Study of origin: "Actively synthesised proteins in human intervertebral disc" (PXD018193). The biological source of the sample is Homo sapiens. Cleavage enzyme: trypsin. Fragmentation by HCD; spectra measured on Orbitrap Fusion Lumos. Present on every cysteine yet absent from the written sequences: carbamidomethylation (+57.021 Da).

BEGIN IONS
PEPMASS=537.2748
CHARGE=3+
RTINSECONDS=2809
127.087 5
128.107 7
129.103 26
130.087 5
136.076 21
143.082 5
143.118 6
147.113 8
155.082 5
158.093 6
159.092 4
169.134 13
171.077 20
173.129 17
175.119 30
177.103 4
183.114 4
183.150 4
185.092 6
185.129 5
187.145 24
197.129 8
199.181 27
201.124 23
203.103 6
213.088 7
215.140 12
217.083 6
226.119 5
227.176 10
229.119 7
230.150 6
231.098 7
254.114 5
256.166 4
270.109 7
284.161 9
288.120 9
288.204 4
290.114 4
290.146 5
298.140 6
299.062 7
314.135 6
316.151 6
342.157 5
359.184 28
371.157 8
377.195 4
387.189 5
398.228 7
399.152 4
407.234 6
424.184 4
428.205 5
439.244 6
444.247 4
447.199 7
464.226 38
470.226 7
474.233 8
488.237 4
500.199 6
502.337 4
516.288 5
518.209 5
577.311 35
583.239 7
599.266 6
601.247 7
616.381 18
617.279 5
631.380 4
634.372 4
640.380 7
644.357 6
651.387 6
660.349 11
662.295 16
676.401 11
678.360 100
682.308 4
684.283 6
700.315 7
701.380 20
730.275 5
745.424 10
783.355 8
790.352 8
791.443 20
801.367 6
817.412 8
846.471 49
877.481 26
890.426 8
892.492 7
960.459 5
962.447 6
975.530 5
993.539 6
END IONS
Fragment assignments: 175.119 y1 +R, 377.195 y2 +W[Oxidation], 464.226 y3 +S, 577.311 y4 +I, 678.360 y5 +T, 791.443 y6 +I, 892.492 y7 +T, 993.539 y8 +T, 201.124 b2 +VT, 316.151 b3 +D, 387.189 b4 +A, 488.237 b5 +T, 617.279 b6 +E, 158.093 y1-NH3, 359.184 y2-H2O, 447.199 y3-NH3, 660.349 y5-H2O, 975.530 y8-H2O, 183.114 b2-H2O, 298.140 b3-H2O, 470.226 b5-H2O, 599.266 b6-H2O, 700.315 b7-H2O, 801.367 b8-H2O, 173.129 a2, 270.109 internal TDA-H2O, 288.120 internal TDA, 159.092 imm. W
Likeliest peptide: VTDATETTITISW[Oxidation]R
Reliability: 90%
Calculated monoisotopic mass: 1608.7995 Da; Intensity explained: 40%; Cleavages seen: 12 of 13; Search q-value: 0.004; Order not fixed by the main ion series: V1-T2